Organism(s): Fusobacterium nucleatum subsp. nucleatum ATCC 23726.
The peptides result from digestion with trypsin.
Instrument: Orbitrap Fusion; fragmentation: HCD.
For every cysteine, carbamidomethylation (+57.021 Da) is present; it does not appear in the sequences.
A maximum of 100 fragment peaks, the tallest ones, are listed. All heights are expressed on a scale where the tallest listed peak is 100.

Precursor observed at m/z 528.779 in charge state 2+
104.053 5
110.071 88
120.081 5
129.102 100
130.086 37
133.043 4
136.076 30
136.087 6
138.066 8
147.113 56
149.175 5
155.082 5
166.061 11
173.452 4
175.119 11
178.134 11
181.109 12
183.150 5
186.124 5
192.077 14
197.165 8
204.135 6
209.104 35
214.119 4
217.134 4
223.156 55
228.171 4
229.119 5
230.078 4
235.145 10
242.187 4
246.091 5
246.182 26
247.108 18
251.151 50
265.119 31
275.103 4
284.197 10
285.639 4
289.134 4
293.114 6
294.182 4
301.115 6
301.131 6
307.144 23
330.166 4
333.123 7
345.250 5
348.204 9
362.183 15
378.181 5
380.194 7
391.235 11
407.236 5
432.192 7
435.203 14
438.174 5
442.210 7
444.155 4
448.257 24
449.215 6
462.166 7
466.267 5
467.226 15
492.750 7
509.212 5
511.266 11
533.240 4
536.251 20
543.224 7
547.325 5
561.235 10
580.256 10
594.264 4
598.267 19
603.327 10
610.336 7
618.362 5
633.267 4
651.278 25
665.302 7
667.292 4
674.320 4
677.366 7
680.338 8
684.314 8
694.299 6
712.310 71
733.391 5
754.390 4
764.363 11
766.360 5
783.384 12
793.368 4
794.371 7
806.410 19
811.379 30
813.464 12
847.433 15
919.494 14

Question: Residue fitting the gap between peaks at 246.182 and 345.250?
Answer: The two peaks differ by 99.068; this matches valine (V), residue mass 99.068.

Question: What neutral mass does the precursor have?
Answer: 1055.543 Da = 2 × (m/z − 1.00728).

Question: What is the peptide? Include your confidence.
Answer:
1) HLESMNVVK (0.99)

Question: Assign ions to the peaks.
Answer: y1 147.113 | y2 246.182 | y3 345.250 | y6 677.366 | y7 806.410 | y8 919.494 | b2 251.151 | b3 380.194 | b4 467.226 | b5 598.267 | b6 712.310 | b7 811.379 | y1-H2O 129.102 | y1-NH3 130.086 | y2-H2O 228.171 | b3-H2O 362.183 | b4-H2O 449.215 | b5-H2O 580.256 | b6-H2O 694.299 | b7-H2O 793.368 | a2 223.156 | a6 684.314 | a7 783.384 | internal NV-CO 186.124 | internal NV 214.119 | internal MN 246.091 | internal LES 330.166 | internal SMN 333.123 | internal SMNV 432.192 | internal ESMN 462.166 | imm M 104.053 | imm H 110.071

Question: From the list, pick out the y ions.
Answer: y1, y2, y3, y6, y7 and y8.

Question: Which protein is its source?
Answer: Leucine--tRNA ligase (leuS, D5REJ3), residues 835 to 843.

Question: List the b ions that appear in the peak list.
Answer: b2, b3, b4, b5, b6 and b7.

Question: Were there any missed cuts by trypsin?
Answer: No, none.